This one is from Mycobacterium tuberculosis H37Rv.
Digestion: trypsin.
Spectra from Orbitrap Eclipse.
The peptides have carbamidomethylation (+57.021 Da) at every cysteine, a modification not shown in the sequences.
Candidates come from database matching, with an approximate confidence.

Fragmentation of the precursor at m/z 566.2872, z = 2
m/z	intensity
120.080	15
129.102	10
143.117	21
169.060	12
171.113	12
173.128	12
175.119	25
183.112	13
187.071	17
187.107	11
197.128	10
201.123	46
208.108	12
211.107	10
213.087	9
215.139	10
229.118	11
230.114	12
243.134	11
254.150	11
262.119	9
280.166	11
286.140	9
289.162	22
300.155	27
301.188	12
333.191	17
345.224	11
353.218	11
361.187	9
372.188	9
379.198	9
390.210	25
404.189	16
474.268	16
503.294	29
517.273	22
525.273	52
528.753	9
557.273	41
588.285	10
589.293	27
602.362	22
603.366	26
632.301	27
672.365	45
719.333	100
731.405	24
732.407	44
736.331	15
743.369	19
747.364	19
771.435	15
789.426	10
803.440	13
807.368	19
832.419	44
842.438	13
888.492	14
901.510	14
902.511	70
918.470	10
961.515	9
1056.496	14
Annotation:
y1	175.119
y2	289.162
y3	404.189
y4	517.273
y5	632.301
y6	719.333
y7	832.419
b2	187.071
b3	300.155
b2-18	169.060
Best candidate: EGLLSDIDNR (confidence 0.99)
Elemental formula: C46H78N14O19
Calculated mass: 1130.5568 Da
Error: +2.7 ppm
Matched intensity: 24%
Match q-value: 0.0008
Organism: Mycobacterium tuberculosis
Stretches of unproven order: E1-G2
Probable second peptide in the scan: EVGLEVLGSAR/2 at m/z 565.32, with b2 229.118, b3 286.140, y4 390.210, y5 503.294, y6 602.362, y7 731.405, y9 901.510